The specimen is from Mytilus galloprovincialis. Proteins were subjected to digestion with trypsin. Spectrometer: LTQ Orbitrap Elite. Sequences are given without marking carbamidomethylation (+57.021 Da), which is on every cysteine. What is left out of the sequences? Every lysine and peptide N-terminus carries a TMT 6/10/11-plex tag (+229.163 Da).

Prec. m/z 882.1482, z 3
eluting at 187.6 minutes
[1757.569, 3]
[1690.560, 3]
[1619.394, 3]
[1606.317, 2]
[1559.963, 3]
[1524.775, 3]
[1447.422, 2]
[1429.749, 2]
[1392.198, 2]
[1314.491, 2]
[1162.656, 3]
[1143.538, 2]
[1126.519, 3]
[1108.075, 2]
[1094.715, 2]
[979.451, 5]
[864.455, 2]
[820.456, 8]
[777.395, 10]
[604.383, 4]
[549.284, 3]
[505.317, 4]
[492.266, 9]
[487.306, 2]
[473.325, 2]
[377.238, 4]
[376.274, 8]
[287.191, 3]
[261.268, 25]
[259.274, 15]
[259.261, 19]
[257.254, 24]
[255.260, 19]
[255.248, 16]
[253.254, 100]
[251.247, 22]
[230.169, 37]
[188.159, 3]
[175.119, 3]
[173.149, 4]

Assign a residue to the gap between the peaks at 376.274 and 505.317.
A residue mass of 129.043, that of glutamate (E), matches the observed gap of 129.043.

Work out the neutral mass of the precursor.
2643.423 Da, from (m/z − 1.00728) × 3.

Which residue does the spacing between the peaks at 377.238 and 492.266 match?
A gap of 115.028 fits aspartate (D), residue mass 115.027.

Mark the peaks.
376.274 = y1 | 505.317 = y2 | 604.383 = y3 | 820.456 = y5 | 377.238 = b1 | 492.266 = b2 | 549.284 = b3 | 777.395 = b5 | 979.451 = b7 | 1126.519 = b8 | 487.306 = y2-H2O | 230.169 = intact tag

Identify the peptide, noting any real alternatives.
FDGIDSDFKELVSEVEK (0.99)

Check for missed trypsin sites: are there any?
No cut occurred after K9, so the count is 1.

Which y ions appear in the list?
y1, y2, y3 and y5.

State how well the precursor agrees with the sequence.
Error -0.9 ppm vs. calculated m/z 882.1490.

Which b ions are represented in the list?
b1, b2, b3, b5, b7 and b8.